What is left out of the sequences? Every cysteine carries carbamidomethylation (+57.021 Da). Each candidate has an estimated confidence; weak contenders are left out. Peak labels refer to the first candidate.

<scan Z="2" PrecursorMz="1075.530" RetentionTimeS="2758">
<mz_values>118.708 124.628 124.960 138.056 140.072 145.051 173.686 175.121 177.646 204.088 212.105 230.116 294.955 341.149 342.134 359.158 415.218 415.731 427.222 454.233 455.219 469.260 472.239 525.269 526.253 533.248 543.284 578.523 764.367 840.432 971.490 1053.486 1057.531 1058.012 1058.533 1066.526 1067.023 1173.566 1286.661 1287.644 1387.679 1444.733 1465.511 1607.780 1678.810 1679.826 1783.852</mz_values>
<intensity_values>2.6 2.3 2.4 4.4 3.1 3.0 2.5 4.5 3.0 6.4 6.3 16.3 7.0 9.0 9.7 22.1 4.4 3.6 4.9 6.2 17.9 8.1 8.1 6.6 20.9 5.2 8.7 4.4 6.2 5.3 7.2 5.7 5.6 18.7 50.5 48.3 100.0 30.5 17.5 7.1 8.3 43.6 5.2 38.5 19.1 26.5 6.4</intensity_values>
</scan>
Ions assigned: 175.12 = y1 | 469.26 = y3 | 971.49 = y8 | 1058.53 = y9 | 1173.57 = y10 | 1286.66 = y11 | 1387.68 = y12 | 1444.73 = y13 | 1607.78 = y14 | 1678.81 = y15 | 230.12 = b2 | 359.16 = b3 | 472.24 = b4 | 543.28 = b5 | 212.11 = b2-H2O | 341.15 = b3-H2O | 342.13 = b3-NH3 | 454.23 = b4-H2O | 455.22 = b4-NH3 | 525.27 = b5-H2O | 526.25 = b5-NH3 | 1066.53 = p-H2O^2 | 1067.02 = p-NH3^2 | 415.22 = internal TEIA | 1679.83 = y15 isotope
Interpretation: QTEIAYGTLDSGSTKEFFR [confident]
Mods: none; Formula: C95H144N24O33

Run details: The sample comes from Homo sapiens. Proteolysis: trypsin. Which fragmentation method? HCD.